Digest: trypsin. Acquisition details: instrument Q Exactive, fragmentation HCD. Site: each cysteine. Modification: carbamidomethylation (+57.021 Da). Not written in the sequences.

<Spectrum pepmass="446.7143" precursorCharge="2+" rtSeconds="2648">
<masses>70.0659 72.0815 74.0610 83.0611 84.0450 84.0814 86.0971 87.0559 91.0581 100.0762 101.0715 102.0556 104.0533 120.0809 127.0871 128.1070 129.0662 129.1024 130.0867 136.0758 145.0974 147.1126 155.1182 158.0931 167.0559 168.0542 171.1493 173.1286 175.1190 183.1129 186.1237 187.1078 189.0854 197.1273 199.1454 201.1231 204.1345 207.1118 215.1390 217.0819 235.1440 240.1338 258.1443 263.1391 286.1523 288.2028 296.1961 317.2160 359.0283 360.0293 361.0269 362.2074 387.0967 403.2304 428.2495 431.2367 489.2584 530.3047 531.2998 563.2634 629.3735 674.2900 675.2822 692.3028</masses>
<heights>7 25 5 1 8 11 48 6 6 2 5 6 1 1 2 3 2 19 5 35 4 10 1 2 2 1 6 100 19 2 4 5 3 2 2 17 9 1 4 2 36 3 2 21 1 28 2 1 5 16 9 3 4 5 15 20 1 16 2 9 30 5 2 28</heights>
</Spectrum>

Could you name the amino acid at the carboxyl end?
Arginine, written R.

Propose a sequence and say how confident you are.
SIECDIR (prob. 0.99)

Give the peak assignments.
173.13 is a2 | 86.10 is L/I immonium | 692.30 is y5 | 288.20 is y2 | 175.12 is y1 | 201.12 is b2 | 563.26 is y4 | 84.05 is E-H2O immonium | 102.06 is E immonium | 403.23 is y3 | 674.29 is y5-H2O | 183.11 is b2-H2O | 158.09 is y1-NH3 | 675.28 is y5-NH3
Probable second peptide in the scan: YVVVGAQR [z=2] - 263.14 is b2 | 362.21 is b3 | 431.24 is y4 | 530.30 is y5 | 629.37 is y6